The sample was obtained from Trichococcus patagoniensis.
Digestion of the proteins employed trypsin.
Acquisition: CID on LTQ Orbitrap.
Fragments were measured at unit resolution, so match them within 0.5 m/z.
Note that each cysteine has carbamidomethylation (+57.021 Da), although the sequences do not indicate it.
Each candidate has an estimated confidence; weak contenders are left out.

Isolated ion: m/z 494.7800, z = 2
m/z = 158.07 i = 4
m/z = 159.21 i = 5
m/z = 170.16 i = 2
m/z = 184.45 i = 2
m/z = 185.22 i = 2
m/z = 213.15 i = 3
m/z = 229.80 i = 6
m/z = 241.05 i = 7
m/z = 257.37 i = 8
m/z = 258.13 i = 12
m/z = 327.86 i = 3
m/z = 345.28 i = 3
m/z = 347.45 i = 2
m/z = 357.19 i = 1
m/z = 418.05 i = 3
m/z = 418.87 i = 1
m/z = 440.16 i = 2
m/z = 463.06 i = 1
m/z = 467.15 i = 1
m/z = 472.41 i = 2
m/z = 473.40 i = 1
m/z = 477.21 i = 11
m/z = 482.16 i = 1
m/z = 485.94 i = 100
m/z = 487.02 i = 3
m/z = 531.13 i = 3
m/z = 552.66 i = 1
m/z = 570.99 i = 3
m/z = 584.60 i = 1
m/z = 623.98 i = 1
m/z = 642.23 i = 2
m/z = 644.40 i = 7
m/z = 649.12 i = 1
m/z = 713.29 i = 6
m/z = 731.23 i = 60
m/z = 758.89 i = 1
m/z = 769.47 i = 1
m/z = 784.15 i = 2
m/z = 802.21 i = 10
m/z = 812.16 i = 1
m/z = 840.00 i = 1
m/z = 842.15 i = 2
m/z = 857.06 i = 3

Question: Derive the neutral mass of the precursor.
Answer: 987.545 Da, where the mass equals 2 times (m/z − 1.00728).

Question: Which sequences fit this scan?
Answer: WASLLAAEK, 99%

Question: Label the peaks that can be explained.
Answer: 258.13 [b2+ or y2-H2O+]; 418.05 [y4+]; 440.16 [b4-H2O+]; 485.94 [prec-H2O++]; 531.13 [y5+]; 570.99 [b5+]; 644.40 [y6+]; 731.23 [y7+]; 784.15 [y8-H2O+]; 802.21 [y8+]

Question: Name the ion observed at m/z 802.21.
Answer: Assignment for m/z 802.21: y8+, i.e. the last 8 residues (ASLLAAEK), charge 1+.

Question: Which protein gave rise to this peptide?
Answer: Oligopeptide transport system substrate-binding protein (C8U37_10833, A0A2T5IKW5), residues 500 to 508.